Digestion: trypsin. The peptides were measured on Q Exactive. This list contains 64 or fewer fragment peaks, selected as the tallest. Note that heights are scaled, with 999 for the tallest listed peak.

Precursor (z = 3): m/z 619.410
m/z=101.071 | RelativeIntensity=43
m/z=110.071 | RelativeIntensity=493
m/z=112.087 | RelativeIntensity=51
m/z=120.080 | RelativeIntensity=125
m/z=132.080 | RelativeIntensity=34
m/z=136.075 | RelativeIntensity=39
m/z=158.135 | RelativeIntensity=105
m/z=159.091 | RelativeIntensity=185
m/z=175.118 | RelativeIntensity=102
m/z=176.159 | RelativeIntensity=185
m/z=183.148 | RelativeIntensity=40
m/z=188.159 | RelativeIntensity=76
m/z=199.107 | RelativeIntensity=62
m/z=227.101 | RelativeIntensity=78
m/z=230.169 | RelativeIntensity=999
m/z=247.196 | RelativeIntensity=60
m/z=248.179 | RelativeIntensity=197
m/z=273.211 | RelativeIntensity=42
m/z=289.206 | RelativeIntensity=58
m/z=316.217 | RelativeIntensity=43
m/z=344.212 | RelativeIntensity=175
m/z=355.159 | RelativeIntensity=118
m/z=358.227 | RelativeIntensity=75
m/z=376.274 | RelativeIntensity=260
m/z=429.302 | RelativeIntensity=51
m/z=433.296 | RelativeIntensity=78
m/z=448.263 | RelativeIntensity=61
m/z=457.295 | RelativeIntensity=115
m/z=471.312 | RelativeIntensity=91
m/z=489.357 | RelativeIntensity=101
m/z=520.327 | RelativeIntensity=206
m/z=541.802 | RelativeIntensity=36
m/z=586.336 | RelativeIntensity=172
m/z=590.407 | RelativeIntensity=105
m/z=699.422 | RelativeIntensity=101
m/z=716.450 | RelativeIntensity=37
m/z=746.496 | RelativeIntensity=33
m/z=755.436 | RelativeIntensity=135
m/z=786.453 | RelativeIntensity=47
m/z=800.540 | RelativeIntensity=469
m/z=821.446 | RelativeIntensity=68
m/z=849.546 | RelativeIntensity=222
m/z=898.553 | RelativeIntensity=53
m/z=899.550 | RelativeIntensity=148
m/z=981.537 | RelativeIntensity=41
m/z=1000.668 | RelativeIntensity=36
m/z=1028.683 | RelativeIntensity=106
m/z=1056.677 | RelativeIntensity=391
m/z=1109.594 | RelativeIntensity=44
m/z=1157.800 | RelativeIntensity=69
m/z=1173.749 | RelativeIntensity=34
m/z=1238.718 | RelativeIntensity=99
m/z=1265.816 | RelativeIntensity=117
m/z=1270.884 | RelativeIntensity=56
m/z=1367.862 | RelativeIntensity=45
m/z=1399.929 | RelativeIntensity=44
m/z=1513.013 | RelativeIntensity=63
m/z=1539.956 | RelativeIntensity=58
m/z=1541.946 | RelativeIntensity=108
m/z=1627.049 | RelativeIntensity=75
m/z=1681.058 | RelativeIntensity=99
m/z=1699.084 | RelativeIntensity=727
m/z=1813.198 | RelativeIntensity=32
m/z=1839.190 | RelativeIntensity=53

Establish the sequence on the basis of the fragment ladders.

A precursor at m/z 619.410 with charge 3+ means a neutral mass of 1855.208 Da.

From a start of water plus a proton (19.018), the y ions read from the C-terminal end:
y1 376.274: +357.256 = K(+229.16)
y2 489.357: +113.083 = L/I
y3 590.407: +101.050 = T
y5 800.540: +210.133 = possibly L/I + P
y6 1157.800: +357.260 = K(+229.16)
y7 1270.884: +113.084 = L/I
y8 1399.929: +129.045 = E
y9 1513.013: +113.084 = L/I
Last y -> MH+ (whole peptide): 343.20 = N with the terminal +229.16

b ions in order from the N-terminus, measured from a proton (1.007):
b1 344.212: +343.205 = N with the terminal +229.16
b2 457.295: +113.083 = L/I
b3 586.336: +129.041 = E
b4 699.422: +113.086 = L/I
b5 1056.677: +357.255 = K(+229.16)
b 1367.862: +311.185 = a gap, not read here
Final b -> MH+ less water: 470.34 = possibly K(+229.16) + L/I

The steps fix [TMT6plex]-NLELK[TMT6plex][210.133 Da]TLK[TMT6plex], where a mass stands for residues that they leave open. Mass does not tell L from I, so L stands for either.

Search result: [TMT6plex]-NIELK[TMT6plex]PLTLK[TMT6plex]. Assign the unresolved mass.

Gap 210.133 -> PL (210.137)
Peptide mass: 1855.212 Da (calculated).

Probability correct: 99%
Fragment annotation:
* 230.17 = tag ion
* 316.22 = a1
* 344.21 = b1
* 376.27 = y1
* 429.30 = a2
* 457.30 = b2
* 489.36 = y2
* 520.33 = b5-NH3(2+)
* 586.34 = b3
* 590.41 = y3
* 699.42 = b4
* 800.54 = y5
* 1028.68 = a5
* 1056.68 = b5
* 1157.80 = y6
* 1270.88 = y7
* 1367.86 = b8
* 1399.93 = y8
* 1513.01 = y9